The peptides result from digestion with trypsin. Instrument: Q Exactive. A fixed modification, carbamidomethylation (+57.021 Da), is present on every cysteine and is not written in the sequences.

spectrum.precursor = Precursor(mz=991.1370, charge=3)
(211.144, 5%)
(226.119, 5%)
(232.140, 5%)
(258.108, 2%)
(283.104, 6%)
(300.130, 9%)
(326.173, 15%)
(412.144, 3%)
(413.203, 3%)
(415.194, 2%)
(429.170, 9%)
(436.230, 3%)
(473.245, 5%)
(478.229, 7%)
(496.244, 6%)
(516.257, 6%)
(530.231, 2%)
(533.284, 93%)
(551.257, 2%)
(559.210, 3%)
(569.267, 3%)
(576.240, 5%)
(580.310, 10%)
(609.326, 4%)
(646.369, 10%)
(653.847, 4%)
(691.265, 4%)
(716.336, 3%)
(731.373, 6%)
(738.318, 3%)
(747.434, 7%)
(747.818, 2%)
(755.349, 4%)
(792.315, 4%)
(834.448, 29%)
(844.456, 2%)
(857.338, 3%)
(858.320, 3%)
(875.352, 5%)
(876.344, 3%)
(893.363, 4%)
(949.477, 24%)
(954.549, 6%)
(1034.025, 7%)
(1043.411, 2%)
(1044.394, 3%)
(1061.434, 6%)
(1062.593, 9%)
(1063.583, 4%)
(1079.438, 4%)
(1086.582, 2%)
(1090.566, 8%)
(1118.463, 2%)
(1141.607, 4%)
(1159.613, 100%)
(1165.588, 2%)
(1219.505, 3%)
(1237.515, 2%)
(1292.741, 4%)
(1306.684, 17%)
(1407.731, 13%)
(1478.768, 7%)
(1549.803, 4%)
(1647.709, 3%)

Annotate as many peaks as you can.
232.14 → y2
436.23 → y4
533.28 → y5
646.37 → y6
834.45 → y8
949.48 → y9
1159.61 → y11
580.31 → y11^2
1306.68 → y12
653.85 → y12^2
1407.73 → y13
1478.77 → y14
1549.80 → y15
300.13 → b3
429.17 → b4
576.24 → b5
691.27 → b6
792.32 → b7
893.36 → b8
1079.44 → b9
1237.52 → b11
516.26 → y5-NH3
1141.61 → y11-H2O
731.37 → y14-NH3^2
283.10 → b3-NH3
412.14 → b4-NH3
559.21 → b5-NH3
875.35 → b8-H2O
876.34 → b8-NH3
1061.43 → b9-H2O
1118.46 → b10-H2O
1219.51 → b11-H2O
1647.71 → b16-H2O
211.14 → int PL
258.11 → int QE
326.17 → int PLD
413.20 → int PLDS

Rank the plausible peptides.
NGQEFDTTWGTGQAATFPLDSTIPGFGR, 0.99